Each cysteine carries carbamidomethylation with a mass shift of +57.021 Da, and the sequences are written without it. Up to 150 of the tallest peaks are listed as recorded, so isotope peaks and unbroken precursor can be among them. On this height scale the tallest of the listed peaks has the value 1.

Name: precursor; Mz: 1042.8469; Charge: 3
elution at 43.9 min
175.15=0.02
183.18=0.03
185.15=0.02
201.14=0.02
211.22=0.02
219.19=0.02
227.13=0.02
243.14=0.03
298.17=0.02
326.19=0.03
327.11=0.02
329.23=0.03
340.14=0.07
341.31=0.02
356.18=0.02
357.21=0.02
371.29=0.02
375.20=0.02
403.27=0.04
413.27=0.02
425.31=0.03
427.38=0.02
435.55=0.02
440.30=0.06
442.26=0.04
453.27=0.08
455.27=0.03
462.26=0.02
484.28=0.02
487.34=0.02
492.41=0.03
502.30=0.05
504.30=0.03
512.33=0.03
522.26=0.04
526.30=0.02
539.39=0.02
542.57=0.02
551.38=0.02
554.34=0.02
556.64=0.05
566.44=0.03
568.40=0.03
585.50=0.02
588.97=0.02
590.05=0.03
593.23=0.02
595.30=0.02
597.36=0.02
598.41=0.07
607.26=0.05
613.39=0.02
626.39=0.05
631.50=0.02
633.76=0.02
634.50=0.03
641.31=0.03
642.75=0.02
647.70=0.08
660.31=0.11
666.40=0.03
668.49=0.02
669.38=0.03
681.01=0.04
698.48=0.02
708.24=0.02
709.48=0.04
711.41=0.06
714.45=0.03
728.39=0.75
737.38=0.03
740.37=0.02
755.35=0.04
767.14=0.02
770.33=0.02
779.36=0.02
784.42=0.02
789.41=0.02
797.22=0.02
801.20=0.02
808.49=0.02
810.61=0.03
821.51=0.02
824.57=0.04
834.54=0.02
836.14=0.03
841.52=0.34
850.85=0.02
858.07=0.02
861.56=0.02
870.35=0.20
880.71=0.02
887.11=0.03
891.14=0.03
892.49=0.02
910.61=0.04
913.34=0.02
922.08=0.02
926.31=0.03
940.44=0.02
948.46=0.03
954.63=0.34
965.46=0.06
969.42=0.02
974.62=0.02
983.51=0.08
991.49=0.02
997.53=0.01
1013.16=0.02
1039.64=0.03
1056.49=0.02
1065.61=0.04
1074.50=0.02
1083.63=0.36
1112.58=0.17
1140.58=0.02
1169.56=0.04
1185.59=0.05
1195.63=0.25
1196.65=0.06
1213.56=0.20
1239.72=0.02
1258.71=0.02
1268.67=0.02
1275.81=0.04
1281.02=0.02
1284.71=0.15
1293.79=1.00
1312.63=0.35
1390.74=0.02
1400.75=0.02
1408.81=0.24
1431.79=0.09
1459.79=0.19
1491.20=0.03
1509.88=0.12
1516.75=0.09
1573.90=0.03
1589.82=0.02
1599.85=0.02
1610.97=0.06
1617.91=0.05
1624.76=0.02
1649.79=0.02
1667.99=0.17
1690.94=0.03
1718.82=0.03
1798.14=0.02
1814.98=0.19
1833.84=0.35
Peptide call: GDRPAEEDLETVFGTTDPLEIIPEVVER - good
PTMs: none | Formula: C136H216N34O50 | Precursor mass error: -6.9 ppm | Explained intensity: 69% | Cleavages seen: 20 of 27 | Neutral mass: 3125.519 Da | Residues the ladder does not order: G1-R3, P4-E6, P18-L19, V26-R28
Matched peaks: 403.27 [y3+]; 502.30 [y4+]; 631.50 [y5+]; 728.39 [y6+]; 841.52 [y7+]; 954.63 [y8+]; 1083.63 [y9+]; 1293.79 [y11+]; 647.70 [y11++]; 1408.81 [y12+]; 1509.88 [y13+]; 1610.97 [y14+]; 1667.99 [y15+]; 834.54 [y15++]; 1814.98 [y16+]; 329.23 [b3+]; 626.39 [b6+]; 755.35 [b7+]; 870.35 [b8+]; 983.51 [b9+]; 1112.58 [b10+]; 1213.56 [b11+]; 1312.63 [b12+]; 1459.79 [b13+]; 1516.75 [b14+]; 1617.91 [b15+]; 1718.82 [b16+]; 1833.84 [b17+]; 484.28 [y4-H2O+]; 613.39 [y5-H2O+]; 711.41 [y6-NH3+]; 1065.61 [y9-H2O+]; 1275.81 [y11-H2O+]; 737.38 [b7-H2O+]; 965.46 [b9-H2O+]; 1195.63 [b11-H2O+]; 1185.59 [a11+]; 1284.71 [a12+]; 1431.79 [a13+]

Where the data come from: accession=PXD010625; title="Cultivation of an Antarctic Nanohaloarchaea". Enzyme: trypsin. Instrument for these spectra: Orbitrap Fusion Lumos. MS2 resolution: low (0.5 m/z tolerance).